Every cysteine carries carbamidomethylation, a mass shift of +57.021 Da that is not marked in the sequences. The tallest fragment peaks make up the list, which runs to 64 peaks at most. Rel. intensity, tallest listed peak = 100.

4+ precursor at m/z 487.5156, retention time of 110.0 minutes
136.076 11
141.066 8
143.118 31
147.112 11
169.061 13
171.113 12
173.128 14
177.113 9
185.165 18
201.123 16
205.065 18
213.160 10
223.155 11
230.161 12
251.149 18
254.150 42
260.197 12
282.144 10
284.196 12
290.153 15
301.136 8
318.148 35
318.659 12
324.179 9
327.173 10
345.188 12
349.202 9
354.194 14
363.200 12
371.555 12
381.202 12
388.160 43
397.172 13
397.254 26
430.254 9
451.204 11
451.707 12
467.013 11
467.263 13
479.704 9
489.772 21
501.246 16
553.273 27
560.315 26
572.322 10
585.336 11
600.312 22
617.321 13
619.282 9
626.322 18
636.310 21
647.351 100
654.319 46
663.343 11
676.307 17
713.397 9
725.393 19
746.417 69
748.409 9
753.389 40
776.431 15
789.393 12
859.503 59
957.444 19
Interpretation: EGIDRTVM[+15.9949]GILVSYHIK
Confidence: 90%
Chemical formula: C86H143N23O26S | Precursor mass error: +1.9 ppm | Bond coverage: 7 of 16 | Source protein: S-arrestin (Sag, P20443)
Annotated peaks:
147.11: y_1
260.20: y_2
397.25: y_3
560.32: y_4
647.35: y_5
324.18: y_5++
746.42: y_6
859.50: y_7
430.25: y_7++
169.06: b_2-H2O
282.14: b_3-H2O
397.17: b_4-H2O
553.27: b_5-H2O
654.32: b_6-H2O
753.39: b_7-H2O
451.20: b_8-NH3++
957.44: b_9-H2O
143.12: int GI-CO
171.11: int GI
173.13: int TV-CO
185.17: int LV-CO
201.12: int TV
205.07: int M[+15.9949]G
213.16: int LV
223.16: int HI-CO
251.15: int HI
284.20: int GIL
318.15: int M[+15.9949]GI
388.16: int SYH
501.25: int SYHI
136.08: imm(Y)
451.71: b_8-NH3++ 13C

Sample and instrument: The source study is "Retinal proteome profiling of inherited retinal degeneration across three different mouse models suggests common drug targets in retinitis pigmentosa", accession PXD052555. The biological source of the sample is Mus musculus. Retinal proteomes of inherited retinal degeneration mouse models were compared with age- and sex-matched wild-type mice to find shared disease pathways and possible drug targets in retinitis pigmentosa. This set holds the rd10 cohort reared in darkness to postnatal day 28, then moved to cyclic light and sampled at postnatal day 38, with 6 rd10 and 6 wild-type retinas analysed by data-dependent acquisition. Recorded for this sample: material: retina; genotype: wild type; health: healthy; time: postnatal day 38; setting: dark rearing to postnatal day 28, then cyclic light rearing for 9 days; sex: female. Proteins were subjected to digestion with trypsin. Setup: Q Exactive, HCD.